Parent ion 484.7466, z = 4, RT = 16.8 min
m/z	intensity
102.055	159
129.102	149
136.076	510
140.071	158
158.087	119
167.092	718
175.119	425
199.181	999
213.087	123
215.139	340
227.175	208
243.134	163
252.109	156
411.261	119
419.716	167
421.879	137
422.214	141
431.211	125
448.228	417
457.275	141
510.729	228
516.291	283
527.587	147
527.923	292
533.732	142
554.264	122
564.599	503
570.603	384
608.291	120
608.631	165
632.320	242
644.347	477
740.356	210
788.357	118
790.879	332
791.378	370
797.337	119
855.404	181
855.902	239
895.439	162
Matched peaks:
175.119	y1
516.291	y4
644.347	y5
419.716	y6^2
895.439	y7
448.228	y7^2
554.264	y9^2
632.320	y10^2
421.879	y10^3
740.356	y12^2
790.879	y13^2
527.587	y13^3
855.404	y14^2
570.603	y14^3
608.291	y15^3
227.175	b2
457.275	b4
199.181	a2
213.087	int PD
215.139	int LE-CO
243.134	int LE
252.109	int GH(cam)
102.055	immonium E
422.214	y10^3 13C
608.631	y15^3 13C
791.378	y13^2 13C
855.902	y14^2 13C
Best candidate: LLETTDRPDGH(cam)QNNLR
Posterior probability: 90%
Formula: C79H130N28O29
Calculated mass: 1934.9559 Da
Mass error: +0.7 ppm
Matched intensity: 68%
Source protein: Importin subunit beta-1 (KPNB1, Q14974)
Position in protein: 510-525
Neutral mass: 1934.957 Da
Residues whose order the peaks leave open: T5-D6, P8-D9, N13-L15

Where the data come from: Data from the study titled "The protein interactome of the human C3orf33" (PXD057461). The sample comes from Homo sapiens. Sample conditions: strain: U2OS; material: cells; genotype: stable expression of 3xFlag-tagged C3orf33; treatment: anti-Flag affinity purification; medium: DMEM high glucose with 10% FBS; extract: anti-Flag bead eluate (3xFlag peptide competition). Proteins were proteolysed with trypsin. The instrument in this experiment was Q Exactive.